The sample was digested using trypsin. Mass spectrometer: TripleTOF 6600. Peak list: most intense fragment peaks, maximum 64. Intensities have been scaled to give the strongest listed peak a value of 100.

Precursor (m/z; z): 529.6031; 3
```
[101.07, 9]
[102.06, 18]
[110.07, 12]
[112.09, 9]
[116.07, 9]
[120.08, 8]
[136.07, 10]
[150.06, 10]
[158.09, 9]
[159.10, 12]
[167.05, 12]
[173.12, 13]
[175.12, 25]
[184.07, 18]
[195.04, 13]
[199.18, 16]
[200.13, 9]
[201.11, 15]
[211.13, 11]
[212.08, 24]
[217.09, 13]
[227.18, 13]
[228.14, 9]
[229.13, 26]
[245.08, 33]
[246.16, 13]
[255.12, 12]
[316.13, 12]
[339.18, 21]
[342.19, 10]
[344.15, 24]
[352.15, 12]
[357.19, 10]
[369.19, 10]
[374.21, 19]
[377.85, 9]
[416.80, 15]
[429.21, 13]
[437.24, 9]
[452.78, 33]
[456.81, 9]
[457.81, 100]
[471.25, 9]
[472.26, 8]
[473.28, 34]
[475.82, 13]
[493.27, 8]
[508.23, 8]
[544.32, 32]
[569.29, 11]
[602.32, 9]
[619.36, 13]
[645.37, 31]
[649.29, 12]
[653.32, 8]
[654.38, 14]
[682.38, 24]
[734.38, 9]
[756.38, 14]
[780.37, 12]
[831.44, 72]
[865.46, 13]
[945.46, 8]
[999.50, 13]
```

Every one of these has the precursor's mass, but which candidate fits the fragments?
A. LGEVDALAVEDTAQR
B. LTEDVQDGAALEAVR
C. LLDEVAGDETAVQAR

Answer: C
Count the b and y ions that match: 2 for A, 2 for B and 8 for C.

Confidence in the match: 0.98
Labelled peaks:
y1 175.12
y2 246.16
y3 374.21
y4 473.28
y5 544.32
y6 645.37
b2 227.18
b4 471.25
y2-NH3 229.13
y3-NH3 357.19
y10-H2O 999.50
a2 199.18
immonium Q 101.07